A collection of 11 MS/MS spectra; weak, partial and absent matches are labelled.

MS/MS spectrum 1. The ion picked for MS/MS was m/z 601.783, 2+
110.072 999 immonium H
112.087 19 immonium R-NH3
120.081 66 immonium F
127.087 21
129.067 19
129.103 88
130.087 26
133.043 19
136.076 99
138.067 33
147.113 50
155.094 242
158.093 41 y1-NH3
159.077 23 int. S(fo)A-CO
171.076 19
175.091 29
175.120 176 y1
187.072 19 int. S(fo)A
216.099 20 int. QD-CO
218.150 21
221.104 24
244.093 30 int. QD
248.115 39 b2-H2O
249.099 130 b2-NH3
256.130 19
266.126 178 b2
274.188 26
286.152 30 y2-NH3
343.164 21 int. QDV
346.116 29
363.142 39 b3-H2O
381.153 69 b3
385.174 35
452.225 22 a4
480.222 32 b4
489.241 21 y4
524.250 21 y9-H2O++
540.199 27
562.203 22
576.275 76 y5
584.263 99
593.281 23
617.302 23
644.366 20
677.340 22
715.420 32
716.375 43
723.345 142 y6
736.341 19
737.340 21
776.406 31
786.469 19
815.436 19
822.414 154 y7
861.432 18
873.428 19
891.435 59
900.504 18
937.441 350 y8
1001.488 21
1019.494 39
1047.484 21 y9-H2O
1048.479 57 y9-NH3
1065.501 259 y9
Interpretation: HQDVFSS(fo)AQR
ID confidence: 80%
Could also be: HQDVFS(fo)SAQR 5%

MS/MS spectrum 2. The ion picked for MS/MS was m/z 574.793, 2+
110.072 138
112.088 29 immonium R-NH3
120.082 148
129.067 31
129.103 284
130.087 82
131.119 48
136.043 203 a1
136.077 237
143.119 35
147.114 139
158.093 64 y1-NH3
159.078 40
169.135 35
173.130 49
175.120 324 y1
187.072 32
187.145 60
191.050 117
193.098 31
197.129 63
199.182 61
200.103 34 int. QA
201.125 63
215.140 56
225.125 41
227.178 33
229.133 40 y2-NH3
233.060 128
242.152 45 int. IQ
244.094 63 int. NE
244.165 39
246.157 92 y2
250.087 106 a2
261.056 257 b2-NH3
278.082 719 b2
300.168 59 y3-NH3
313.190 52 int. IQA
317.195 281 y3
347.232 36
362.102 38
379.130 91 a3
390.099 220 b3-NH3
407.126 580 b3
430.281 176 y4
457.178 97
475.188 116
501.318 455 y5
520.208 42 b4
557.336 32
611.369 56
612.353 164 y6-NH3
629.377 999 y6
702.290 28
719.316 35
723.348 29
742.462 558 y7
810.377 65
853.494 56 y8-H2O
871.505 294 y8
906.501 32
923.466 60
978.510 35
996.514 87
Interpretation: M(diox)NEIQAIAAR
ID confidence: 85%
Mods: dioxidation on M1; Formula: C46H81N15O17S; Bonds covered: 8 of 9; Stretches of unproven order: M1-N2

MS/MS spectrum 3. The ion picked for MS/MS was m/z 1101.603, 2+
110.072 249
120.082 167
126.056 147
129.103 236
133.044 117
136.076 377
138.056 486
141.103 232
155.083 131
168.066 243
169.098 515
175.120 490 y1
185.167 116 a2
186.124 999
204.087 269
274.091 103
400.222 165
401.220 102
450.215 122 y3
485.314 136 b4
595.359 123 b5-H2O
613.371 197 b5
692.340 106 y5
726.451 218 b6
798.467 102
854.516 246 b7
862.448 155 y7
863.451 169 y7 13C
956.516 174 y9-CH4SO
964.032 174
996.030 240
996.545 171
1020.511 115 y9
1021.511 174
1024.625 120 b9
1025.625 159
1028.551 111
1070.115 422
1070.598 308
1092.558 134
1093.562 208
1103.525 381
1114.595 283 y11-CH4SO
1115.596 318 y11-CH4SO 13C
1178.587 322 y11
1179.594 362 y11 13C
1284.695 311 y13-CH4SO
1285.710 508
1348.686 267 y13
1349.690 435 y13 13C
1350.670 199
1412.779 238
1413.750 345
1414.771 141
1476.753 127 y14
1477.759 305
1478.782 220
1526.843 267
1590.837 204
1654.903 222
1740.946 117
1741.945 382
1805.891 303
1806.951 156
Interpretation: LVK(cam)SQLQGLSASAGLLEQM(ox)R
ID confidence: 70%

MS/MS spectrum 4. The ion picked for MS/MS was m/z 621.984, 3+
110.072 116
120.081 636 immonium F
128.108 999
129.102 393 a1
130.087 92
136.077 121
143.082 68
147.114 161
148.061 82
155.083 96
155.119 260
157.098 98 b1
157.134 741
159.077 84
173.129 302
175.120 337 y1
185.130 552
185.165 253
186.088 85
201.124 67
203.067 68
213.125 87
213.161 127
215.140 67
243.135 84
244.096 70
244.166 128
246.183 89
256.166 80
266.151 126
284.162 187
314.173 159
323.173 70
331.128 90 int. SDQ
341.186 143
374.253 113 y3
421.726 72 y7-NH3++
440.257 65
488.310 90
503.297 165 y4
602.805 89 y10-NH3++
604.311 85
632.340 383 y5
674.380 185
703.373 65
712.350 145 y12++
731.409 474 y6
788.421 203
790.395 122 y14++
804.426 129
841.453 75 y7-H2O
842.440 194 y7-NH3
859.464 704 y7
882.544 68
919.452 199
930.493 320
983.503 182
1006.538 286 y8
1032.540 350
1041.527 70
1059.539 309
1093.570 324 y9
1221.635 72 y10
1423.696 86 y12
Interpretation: (carb)-LQGVSDQSFQVEEAKR
ID confidence: 90%
Mods: carbamylation on the N-terminus; Formula: C78H126N24O29; Bonds covered: 12 of 15; Stretches of unproven order: G3-V4, S5-D6, A14-K15

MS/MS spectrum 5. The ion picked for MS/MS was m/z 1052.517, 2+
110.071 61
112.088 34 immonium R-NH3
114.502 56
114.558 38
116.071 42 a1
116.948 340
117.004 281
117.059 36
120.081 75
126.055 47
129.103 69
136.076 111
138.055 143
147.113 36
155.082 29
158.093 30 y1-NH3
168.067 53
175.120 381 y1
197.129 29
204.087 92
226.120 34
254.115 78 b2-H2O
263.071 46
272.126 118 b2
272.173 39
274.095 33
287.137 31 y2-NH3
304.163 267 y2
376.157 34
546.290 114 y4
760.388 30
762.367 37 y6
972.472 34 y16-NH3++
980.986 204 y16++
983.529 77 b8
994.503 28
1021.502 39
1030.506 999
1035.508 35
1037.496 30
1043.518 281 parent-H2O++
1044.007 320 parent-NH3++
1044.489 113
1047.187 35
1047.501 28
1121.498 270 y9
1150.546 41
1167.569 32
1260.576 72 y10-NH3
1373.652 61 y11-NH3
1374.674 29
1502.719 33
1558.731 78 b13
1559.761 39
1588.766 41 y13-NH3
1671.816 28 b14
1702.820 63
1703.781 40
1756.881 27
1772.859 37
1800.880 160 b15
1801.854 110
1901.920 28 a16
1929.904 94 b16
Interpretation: (ac)-TQINSQLRPMMSELEER
ID confidence: 85%
Mods: acetylation on the N-terminus; Formula: C86H146N26O31S2; Bonds covered: 8 of 16; Stretches of unproven order: I3-R8, P9-M11, S12-E13

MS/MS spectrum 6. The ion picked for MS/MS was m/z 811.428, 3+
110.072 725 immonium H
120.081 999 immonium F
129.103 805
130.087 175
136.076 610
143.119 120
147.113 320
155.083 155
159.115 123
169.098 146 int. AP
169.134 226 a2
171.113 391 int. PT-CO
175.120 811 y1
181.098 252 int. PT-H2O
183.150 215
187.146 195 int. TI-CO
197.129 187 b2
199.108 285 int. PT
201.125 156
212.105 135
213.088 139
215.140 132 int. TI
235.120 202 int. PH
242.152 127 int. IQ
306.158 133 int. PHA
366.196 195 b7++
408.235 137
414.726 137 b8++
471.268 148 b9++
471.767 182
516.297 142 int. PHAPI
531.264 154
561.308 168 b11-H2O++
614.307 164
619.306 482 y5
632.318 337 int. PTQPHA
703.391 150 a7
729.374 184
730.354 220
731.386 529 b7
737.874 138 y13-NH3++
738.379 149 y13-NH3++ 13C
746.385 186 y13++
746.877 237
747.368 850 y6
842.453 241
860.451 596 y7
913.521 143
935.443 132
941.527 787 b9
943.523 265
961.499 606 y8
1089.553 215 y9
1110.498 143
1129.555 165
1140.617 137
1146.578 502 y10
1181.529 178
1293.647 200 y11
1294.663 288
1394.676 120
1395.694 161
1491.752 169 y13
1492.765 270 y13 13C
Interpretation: VPTQPHAPIPTFGQTIQTT(fo)VDR
ID confidence: 45%
Could also be: VPTQPHAPIPTFGQTIQT(fo)TVDR 45%

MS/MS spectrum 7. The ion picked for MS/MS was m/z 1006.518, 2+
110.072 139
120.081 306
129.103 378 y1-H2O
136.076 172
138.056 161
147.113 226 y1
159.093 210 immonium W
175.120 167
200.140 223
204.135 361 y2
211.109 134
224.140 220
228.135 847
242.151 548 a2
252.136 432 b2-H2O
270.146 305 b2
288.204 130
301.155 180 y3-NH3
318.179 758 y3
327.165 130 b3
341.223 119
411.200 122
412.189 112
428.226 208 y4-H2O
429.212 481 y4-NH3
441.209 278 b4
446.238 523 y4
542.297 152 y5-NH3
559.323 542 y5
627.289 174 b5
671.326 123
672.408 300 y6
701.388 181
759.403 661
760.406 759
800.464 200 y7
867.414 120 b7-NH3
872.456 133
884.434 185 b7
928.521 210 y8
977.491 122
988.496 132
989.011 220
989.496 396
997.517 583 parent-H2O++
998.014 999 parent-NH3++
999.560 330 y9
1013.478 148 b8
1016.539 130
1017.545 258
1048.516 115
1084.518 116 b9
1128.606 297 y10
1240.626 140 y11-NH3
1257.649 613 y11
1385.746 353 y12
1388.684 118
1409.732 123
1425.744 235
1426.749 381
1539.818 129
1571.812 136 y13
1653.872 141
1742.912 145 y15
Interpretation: (ac)-NLGNWKEEAQQLLQNGK
ID confidence: 85%
Mods: acetylation on the N-terminus; Formula: C87H138N26O29; Bonds covered: 15 of 16; Stretches of unproven order: N1-L2

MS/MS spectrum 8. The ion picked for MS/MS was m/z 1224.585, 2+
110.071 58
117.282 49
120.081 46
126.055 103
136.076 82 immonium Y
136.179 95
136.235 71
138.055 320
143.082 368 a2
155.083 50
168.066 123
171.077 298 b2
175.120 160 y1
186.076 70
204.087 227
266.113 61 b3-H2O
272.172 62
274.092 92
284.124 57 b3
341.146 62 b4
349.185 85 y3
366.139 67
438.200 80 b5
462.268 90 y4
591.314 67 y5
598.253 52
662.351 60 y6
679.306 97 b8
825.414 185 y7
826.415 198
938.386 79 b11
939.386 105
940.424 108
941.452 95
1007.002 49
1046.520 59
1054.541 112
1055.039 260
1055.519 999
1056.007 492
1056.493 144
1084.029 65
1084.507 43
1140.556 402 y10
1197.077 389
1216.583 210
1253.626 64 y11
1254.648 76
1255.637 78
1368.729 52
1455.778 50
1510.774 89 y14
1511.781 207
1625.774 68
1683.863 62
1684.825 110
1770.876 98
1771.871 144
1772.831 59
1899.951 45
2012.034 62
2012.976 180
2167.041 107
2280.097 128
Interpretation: GP(ox)P(ox)GPP(ox)GASGDGSLLSLDYAELSSR
ID confidence: 70%

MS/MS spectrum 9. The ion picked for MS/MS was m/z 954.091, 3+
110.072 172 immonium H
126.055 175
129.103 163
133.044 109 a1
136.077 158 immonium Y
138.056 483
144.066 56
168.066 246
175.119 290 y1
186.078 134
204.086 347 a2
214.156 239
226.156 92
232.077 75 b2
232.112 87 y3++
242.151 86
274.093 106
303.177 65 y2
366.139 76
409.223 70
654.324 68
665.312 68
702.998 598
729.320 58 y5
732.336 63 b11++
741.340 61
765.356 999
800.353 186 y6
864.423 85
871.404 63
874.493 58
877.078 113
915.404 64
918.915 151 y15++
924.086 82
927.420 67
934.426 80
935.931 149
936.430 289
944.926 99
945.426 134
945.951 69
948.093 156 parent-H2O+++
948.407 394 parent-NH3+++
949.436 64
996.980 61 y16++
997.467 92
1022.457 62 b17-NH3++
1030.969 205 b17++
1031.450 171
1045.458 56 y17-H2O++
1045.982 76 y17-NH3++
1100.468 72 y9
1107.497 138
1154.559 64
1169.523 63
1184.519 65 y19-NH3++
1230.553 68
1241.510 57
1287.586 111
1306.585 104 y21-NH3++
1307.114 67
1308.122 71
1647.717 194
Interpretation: C(cam)APFYNN(deam)RPWRPAEGQDAHEC(cam)QR
ID confidence: 30%
Could also be: C(cam)APFYN(deam)NRPWRPAEGQDAHEC(cam)QR 5%

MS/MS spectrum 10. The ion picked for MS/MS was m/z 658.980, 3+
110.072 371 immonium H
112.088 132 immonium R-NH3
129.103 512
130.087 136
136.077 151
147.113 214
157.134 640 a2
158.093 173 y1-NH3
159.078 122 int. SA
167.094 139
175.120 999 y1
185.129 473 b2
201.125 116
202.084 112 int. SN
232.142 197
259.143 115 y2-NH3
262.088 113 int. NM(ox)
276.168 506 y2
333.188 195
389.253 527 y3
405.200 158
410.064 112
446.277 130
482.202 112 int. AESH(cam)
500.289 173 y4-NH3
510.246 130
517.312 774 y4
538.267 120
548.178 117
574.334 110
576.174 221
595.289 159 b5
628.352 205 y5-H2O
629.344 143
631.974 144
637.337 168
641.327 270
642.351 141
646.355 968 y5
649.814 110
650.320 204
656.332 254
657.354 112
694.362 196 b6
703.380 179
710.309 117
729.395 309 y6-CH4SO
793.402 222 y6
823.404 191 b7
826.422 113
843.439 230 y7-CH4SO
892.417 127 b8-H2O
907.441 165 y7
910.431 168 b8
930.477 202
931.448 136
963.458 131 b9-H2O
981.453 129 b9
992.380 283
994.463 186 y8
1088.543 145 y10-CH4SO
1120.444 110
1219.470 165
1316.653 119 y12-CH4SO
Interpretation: LAESH(cam)VESASNM(ox)EQLTR
ID confidence: 55%
Could also be: LAESHVE(cam)SASNM(ox)EQLTR 10%; LAE(cam)SHVESASNM(ox)EQLTR 5%

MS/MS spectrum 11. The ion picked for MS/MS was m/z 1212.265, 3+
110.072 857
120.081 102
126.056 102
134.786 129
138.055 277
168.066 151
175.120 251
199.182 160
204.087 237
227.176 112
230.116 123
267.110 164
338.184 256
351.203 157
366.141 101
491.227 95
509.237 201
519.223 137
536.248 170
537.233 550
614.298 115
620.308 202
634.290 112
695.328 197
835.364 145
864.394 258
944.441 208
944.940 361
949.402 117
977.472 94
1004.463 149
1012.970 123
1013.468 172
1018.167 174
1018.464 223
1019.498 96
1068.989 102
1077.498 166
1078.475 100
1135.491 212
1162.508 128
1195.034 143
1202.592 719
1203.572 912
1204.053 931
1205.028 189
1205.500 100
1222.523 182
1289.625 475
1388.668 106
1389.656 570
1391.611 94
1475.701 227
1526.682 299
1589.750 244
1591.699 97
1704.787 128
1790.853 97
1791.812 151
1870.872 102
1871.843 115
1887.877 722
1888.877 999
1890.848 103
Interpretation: none found

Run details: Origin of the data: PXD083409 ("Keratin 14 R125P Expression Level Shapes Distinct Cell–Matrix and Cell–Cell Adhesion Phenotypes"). Organism of origin: Homo sapiens. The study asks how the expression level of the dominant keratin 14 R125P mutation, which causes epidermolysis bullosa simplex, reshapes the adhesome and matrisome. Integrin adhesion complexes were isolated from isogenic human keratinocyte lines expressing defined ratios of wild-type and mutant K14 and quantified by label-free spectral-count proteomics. The protease used was trypsin. The data come from Q Exactive HF.